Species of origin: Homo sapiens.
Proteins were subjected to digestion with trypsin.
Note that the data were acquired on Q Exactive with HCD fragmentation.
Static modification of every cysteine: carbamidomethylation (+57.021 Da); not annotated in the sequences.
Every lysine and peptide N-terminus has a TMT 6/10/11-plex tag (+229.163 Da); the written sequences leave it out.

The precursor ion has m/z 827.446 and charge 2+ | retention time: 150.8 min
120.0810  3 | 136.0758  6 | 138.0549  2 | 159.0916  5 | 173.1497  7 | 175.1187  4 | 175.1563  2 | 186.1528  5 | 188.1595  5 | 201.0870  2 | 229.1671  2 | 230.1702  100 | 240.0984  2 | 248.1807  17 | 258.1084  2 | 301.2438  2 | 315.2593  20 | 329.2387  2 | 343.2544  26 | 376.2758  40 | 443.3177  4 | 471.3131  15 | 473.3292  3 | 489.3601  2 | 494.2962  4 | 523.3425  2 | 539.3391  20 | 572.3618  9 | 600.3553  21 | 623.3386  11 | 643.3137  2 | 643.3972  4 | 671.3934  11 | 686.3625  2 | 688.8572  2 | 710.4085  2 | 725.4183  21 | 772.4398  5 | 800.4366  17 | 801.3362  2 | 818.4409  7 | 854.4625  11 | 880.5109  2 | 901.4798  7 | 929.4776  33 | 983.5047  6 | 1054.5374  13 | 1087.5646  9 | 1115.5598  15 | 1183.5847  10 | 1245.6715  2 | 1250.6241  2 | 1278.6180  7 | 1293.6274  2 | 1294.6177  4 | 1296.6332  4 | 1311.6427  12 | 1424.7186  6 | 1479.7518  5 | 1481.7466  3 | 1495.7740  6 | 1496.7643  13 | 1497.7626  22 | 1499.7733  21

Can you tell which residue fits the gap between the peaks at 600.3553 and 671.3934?
Between the peaks lies a gap of 71.0381, matching alanine (A), for which the residue mass is 71.0371.

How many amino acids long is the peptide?
Residues: 9.

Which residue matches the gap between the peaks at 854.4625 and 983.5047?
The observed gap, 129.0422, agrees with the residue mass of glutamate (E), 129.0426.

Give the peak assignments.
376.2758 (y1); 539.3391 (y2); 725.4183 (y3); 854.4625 (y4); 983.5047 (y5); 1054.5374 (y6); 1183.5847 (y7); 1311.6427 (y8); 343.2544 (b1); 471.3131 (b2); 600.3553 (b3); 671.3934 (b4); 800.4366 (b5); 929.4776 (b6); 1115.5598 (b7); 1278.6180 (b8); 1293.6274 (y8-H2O); 1294.6177 (y8-NH3); 315.2593 (a1); 443.3177 (a2); 572.3618 (a3); 643.3972 (a4); 772.4398 (a5); 901.4798 (a6); 1087.5646 (a7); 1250.6241 (a8); 818.4409 (p-H2O^2+); 201.0870 (internal EA); 240.0984 (internal QE-H2O); 258.1084 (internal QE); 136.0758 (imm(Y)); 159.0916 (imm(W)); 230.1702 (intact tag)

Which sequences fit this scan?
- LQEAEEWYK (99%)

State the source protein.
Vimentin (VIM, P08670), residues 284 to 292 (other genes whose proteins hold it: 1).

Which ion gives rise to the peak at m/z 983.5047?
Ion: y5. m/z: 983.5047. Corresponds to the last 5 residues (EEWYK), charge 1+.